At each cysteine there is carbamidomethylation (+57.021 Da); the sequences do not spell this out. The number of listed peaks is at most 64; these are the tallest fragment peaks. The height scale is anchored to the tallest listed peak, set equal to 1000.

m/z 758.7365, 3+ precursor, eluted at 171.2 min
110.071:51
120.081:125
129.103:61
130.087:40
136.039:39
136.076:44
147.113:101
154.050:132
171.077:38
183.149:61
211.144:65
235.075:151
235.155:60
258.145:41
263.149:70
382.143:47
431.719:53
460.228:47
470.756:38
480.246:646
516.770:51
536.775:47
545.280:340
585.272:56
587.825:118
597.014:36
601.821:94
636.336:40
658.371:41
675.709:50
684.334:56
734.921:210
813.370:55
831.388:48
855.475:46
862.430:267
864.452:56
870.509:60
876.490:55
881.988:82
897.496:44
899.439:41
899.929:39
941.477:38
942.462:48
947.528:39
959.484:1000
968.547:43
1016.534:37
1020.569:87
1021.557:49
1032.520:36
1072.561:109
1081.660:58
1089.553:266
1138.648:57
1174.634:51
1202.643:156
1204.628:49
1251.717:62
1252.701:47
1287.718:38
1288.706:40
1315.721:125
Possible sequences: {"SM(+15.99)FVNRPALGILPPENFVEK": "secure"}
PTMs: oxidation on M2 | Chemical formula: C104H164N26O29S | Intensity explained: 70% | Taxon: Homo sapiens | Measured neutral mass: 2273.188 Da
Peak identities:
y1 +K: 147.113
y5: 636.336
y7 +PE: 862.430
y7^2+: 431.719
y8 +P: 959.484
y8^2+: 480.246
y9 +L: 1072.561
y16^2+: 897.496
y18^2+ +FV: 1020.569
b2 +SM(+15.99): 235.075
b3 +F: 382.143
b8^2+: 460.228
b9^2+ +L: 516.770
b10 +G: 1089.553
b10^2+: 545.280
b11 +I: 1202.643
b11^2+: 601.821
b12 +L: 1315.721
y1-18: 129.103
y1-17: 130.087
y2-18: 258.145
y8-18: 941.477
y8-17: 942.462
b2-64: 171.077
b7-17: 831.388
b12-64: 1251.717
a11: 1174.634
a12: 1287.718
internal-LP-28: 183.149
internal-LP: 211.144
internal-PPENFV: 684.334
imm F: 120.081

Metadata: The sample derives from Homo sapiens. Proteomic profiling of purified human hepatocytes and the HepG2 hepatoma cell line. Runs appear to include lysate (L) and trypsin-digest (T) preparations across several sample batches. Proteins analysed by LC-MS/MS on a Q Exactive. Sample details: method: Q Exactive, LC-MS/MS. Acquired with HCD fragmentation.